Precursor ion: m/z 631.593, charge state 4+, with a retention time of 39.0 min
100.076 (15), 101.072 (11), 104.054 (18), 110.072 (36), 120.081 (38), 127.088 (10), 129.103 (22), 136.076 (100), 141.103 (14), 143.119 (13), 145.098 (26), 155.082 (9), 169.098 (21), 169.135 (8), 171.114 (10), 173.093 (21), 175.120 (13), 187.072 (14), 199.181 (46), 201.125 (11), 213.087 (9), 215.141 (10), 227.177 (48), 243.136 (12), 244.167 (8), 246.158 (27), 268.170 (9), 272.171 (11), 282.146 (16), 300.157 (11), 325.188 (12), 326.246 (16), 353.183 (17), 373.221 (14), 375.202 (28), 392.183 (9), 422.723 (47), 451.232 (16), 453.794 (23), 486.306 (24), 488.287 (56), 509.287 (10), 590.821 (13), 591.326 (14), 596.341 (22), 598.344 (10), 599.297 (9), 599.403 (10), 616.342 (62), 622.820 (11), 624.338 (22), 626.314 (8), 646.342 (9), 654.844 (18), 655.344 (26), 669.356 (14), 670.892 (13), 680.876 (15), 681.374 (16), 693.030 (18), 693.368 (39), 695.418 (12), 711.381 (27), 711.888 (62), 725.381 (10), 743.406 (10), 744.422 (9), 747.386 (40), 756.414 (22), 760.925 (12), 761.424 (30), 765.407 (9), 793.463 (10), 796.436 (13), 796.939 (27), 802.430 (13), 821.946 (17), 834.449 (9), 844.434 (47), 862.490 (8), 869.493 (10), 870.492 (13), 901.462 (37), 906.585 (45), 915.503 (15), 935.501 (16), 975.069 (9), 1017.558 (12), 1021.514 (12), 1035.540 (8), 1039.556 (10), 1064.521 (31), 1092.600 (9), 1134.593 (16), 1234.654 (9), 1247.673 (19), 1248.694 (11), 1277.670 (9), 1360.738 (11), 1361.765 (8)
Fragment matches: y1 (175.12) | y2 (246.16) | y3 (375.20) | y4 (488.29) | y5 (616.34) | y6 (747.39) | y7 (844.43) | y7²⁺ (422.72) | y8 (901.46) | y8²⁺ (451.23) | y9 (1064.52) | b2 (227.18) | b3 (326.25) | b10 (1247.67) | b10²⁺ (624.34) | b11 (1360.74) | b11²⁺ (680.88) | y5-NH3²⁺ (300.16) | a2 (199.18) | int(VYE) (392.18) | int(PKQEL) (596.34) | imm Q (101.07) | imm M (104.05) | imm F (120.08) | imm Y (136.08) | b11²⁺ 13C (681.37)
Possible peptides:
#1 LLVYEFPKQELVYGPMQIEAR, almost certain, 99%
Mods: none
Monoisotopic mass: 2522.3243 Da
Cleavages seen: 13 of 20
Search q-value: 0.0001

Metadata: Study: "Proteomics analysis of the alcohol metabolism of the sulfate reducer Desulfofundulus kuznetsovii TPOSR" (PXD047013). Species sampled: Desulfofundulus sp. TPOSR. Experimental condition: strain: TPOSR (DSM 110707); genome: GCF_011393055.1; material: cells; treatment: lactate (20 mM) as electron donor; time: mid-exponential phase. Proteins were subjected to digestion with trypsin. Peptides were fragmented with HCD and the spectra were recorded on Orbitrap Exploris 480.